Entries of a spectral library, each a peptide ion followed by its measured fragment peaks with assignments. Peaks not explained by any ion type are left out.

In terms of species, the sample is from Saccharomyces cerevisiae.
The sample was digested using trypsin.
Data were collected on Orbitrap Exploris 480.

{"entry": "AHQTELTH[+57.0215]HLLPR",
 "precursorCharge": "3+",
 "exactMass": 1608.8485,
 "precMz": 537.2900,
 "peaks": [[110.071,1000,"immonium H"],[175.120,239,"y(1)"],[181.108,230,"a(2)"],[209.103,724,"b(2)"],[318.202,350,"y(5)²⁺"],[385.254,351,"y(3)"],[498.342,612,"y(4)"],[513.613,552,"y(12)³⁺"],[522.310,246,"y(8)²⁺"],[531.618,449,"precursor-NH3³⁺"],[577.815,172,"y(9)-H2O²⁺"],[635.399,704,"y(5)"],[637.350,299,"y(10)²⁺"],[692.387,290,"y(11)-H2O²⁺"],[692.871,406,"y(11)-NH3²⁺"],[701.387,322,"y(11)²⁺"],[829.467,187,"y(6)"]]}
Confidence in the match: fairly high

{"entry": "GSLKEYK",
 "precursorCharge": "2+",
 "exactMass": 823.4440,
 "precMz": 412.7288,
 "peaks": [[117.066,136,"a(2)"],[129.102,1000,"y(1)-H2O"],[130.087,420,"y(1)-NH3"],[136.076,427,"immonium Y"],[145.061,129,"b(2)"],[147.113,573,"y(1)"],[173.129,146,"int SL-CO"],[201.123,171,"int SL"],[240.135,152,"b(3)-H2O"],[258.145,178,"b(3)"],[310.175,499,"y(2)"],[340.704,123,"y(5)²⁺"],[384.220,322,"y(6)²⁺"],[421.208,232,"y(3)-H2O"],[439.224,124,"y(3)"],[497.276,215,"b(5)-H2O"],[515.286,120,"b(5)"],[549.311,123,"y(4)-H2O"],[567.313,499,"y(4)"],[680.400,247,"y(5)"]]}
Confidence in the match: high

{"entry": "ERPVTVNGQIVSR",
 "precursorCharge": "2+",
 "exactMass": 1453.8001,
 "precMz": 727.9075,
 "peaks": [[175.119,96,"y(1)"],[245.124,50,"y(2)-NH3"],[269.125,421,"b(2)-NH3"],[286.151,320,"b(2)"],[491.262,74,"b(9)²⁺"],[585.336,108,"y(11)²⁺"],[654.875,76,"y(12)-NH3²⁺"],[663.386,613,"y(12)²⁺"],[718.903,687,"precursor-H2O²⁺"],[773.432,86,"y(7)"],[872.494,72,"y(8)"],[973.548,175,"y(9)"],[981.507,131,"b(9)"],[1072.605,35,"y(10)"],[1094.598,67,"b(10)"],[1169.665,1000,"y(11)"],[1193.642,44,"b(11)"],[1280.707,62,"b(12)"]]}
Confidence in the match: high

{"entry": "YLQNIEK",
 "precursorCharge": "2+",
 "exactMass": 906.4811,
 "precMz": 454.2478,
 "peaks": [[101.071,59,"immonium Q"],[102.055,37,"immonium E"],[129.102,620,"y(1)-H2O"],[130.086,117,"y(1)-NH3"],[136.076,1000,"immonium Y"],[147.113,158,"y(1)"],[249.160,358,"a(2)"],[258.145,40,"y(2)-H2O"],[276.155,50,"y(2)"],[356.193,120,"int LQN"],[377.217,47,"a(3)"],[389.239,52,"y(3)"],[503.284,72,"y(4)"],[519.256,36,"b(4)"],[613.333,112,"y(5)-H2O"],[614.315,239,"y(5)-NH3"],[631.341,271,"y(5)"],[744.428,248,"y(6)"]]}
Confidence in the match: high